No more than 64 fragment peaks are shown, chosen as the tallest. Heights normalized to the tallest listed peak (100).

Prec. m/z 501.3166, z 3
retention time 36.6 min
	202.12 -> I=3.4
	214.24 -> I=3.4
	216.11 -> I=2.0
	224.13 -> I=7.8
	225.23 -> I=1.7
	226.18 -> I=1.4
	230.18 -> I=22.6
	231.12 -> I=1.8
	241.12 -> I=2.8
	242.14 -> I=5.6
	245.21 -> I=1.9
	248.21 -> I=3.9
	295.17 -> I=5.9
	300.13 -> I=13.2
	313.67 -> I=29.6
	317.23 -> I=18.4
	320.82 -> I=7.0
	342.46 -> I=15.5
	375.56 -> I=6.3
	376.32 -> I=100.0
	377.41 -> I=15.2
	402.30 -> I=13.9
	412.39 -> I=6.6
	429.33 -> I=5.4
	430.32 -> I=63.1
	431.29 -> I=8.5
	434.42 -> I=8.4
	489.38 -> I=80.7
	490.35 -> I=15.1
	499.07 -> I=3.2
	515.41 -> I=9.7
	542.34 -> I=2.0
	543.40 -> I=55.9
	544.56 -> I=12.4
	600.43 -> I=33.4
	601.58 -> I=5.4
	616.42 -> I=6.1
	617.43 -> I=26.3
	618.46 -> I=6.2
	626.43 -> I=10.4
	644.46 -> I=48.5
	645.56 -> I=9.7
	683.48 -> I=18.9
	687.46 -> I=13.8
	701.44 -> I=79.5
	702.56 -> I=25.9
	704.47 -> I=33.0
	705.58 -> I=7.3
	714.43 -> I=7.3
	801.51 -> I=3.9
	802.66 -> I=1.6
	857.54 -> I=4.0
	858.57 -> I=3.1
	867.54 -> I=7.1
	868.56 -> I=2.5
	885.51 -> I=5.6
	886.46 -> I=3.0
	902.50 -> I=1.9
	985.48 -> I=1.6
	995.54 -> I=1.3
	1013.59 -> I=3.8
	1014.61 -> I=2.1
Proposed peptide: (tmt)-SLLTGPSQLK(tmt) - 0.99
Modified residues: a TMT 6/10/11-plex tag on the N-terminus and a TMT 6/10/11-plex tag on K10
Explained intensity: 84%
Protein's organism: Mus musculus
Precursor neutral mass: 1500.928 Da
Order not fixed by the main ion series: none
Peak assignments: y1+ (376.32), y2+ (489.38), y3+ (617.43), y4+ (704.47), y5+ (801.51), b1+ (317.23), b2+ (430.32), b3+ (543.40), b4+ (644.46), b5+ (701.44), b7+ (885.51), b8+ (1013.59), y3-NH3+ (600.43), y4-NH3+ (687.46), b2-H2O+ (412.39), b4-H2O+ (626.43), b5-H2O+ (683.48), b5-H2O++ (342.46), b7-H2O+ (867.54), b7-H2O++ (434.42), a2+ (402.30), a3+ (515.41), a4+ (616.42), y1+ isotope (377.41), b2+ isotope (431.29), y2+ isotope (490.35), b3+ isotope (544.56), y3-NH3+ isotope (601.58), y3+ isotope (618.46), b4+ isotope (645.56), b5+ isotope (702.56), y4+ isotope (705.58), y5+ isotope (802.66), b7-H2O+ isotope (868.56), b7+ isotope (886.46), b8+ isotope (1014.61)

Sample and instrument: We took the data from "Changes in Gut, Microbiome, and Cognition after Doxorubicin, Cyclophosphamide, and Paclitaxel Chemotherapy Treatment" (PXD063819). organism=Mus musculus. Digested with trypsin. The mass spectrometer used for acquisition was Orbitrap Eclipse. MS2 resolution: low (0.5 m/z tolerance).